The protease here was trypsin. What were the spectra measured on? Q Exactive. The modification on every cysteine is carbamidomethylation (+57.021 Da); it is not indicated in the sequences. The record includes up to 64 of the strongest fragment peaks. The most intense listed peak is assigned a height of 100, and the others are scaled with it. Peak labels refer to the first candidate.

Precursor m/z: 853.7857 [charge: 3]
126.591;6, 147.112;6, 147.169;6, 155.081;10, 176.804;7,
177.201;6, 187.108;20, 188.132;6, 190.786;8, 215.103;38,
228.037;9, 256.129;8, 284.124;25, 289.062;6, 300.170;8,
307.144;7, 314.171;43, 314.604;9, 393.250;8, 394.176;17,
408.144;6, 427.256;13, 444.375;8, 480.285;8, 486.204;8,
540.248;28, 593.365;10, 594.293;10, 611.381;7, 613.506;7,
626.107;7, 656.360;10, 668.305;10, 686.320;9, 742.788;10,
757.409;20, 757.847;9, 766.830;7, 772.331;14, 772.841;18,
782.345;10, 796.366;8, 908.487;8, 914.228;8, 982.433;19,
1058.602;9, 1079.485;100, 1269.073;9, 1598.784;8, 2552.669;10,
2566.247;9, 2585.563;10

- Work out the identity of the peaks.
  y10 = 1079.485, b3 = 314.171, b2 = 215.103, y10(2+) = 540.248, internal PGE = 284.124, b7 = 757.409, a2 = 187.108, y9 = 982.433, y3 = 394.176, b4 = 427.256, y5 = 594.293, b6 = 656.360, internal PG = 155.081, y7 = 796.366, internal PGEMA = 486.204, internal PLSLSI = 611.381, y2 = 307.144, y1 = 147.112

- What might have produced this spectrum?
  1. DVVLTQTPLSLSIIPGEMASISCK (99%)

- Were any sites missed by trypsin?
  It has none.

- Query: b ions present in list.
  b2, b3, b4, b6 and b7.

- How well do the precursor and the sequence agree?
  Theory gives m/z 853.7851; the error is then +0.7 ppm.

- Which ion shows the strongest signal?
  m/z 1079.485, ion y10, the last 10 residues (PGEMASISCK), charge 1+.